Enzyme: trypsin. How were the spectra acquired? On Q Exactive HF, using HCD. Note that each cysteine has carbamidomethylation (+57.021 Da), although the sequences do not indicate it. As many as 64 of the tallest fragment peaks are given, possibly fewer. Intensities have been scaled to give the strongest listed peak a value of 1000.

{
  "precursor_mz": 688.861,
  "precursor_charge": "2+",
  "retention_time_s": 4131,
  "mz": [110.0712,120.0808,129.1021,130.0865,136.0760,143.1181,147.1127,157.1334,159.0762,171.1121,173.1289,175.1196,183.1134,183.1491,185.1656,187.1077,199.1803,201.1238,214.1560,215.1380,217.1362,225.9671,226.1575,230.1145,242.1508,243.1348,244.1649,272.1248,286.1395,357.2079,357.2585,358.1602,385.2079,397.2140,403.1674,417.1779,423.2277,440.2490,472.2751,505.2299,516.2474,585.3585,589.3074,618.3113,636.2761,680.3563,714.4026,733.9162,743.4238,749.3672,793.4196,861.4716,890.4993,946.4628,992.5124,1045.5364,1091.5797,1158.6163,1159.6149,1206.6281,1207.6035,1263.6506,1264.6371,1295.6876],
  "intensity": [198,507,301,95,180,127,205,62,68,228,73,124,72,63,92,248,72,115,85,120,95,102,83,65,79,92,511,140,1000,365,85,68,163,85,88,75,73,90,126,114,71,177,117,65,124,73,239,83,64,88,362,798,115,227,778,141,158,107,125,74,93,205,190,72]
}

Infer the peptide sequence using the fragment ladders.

Neutral precursor mass: 1375.707 Da, from m/z 688.861 at charge 2+.

y ladder as read from the C-terminus, with water plus a proton (19.018) as the base:
y1 147.1127: +128.0949 = K
y2 244.1649: +97.0522 = P
y4 472.2751: +228.1102 = a gap consistent with D + L/I, or E + V, or M + P
y5 585.3585: +113.0834 = L/I
y6 714.4026: +129.0441 = E
y7 861.4716: +147.0690 = F
y8 992.5124: +131.0408 = M
y9 1091.5797: +99.0673 = V
Beyond the last y ion, up to the whole peptide (MH+): 285.14 = a gap consistent with E + R, or V + W

From a start of one proton (1.007), the b ions read from the N-terminal end:
b2 171.1121: +170.1048 = a gap consistent with A + V, or G + L/I
b3 286.1395: +115.0274 = D
b4 385.2079: +99.0684 = V
b5 516.2474: +131.0395 = M

Together the steps give {170.1048}DVMFEL{228.1102}PK, with each open stretch written as its mass. Mass does not tell L from I, so L stands for either.

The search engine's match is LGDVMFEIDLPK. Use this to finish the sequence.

LG weighs 170.106, for the gap of 170.1048.
DL weighs 228.111, for the gap of 228.1102.
Peptide mass: 1375.706 Da (calculated).

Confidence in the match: very high, 99%
Annotated peaks: {"immonium F": 120.0808, "y1-18": 129.1021, "y1-17": 130.0865, "a2": 143.1181, "y1": 147.1127, "b2": 171.1121, "int EI-28": 215.1380, "int EI": 243.1348, "y2": 244.1649, "int GDV": 272.1248, "b3": 286.1395, "int EID": 358.1602, "b4": 385.2079, "int GDVM": 403.1674, "y4": 472.2751, "int FEID": 505.2299, "b5": 516.2474, "y5": 585.3585, "y6": 714.4026, "y7": 861.4716, "y8": 992.5124, "y9": 1091.5797}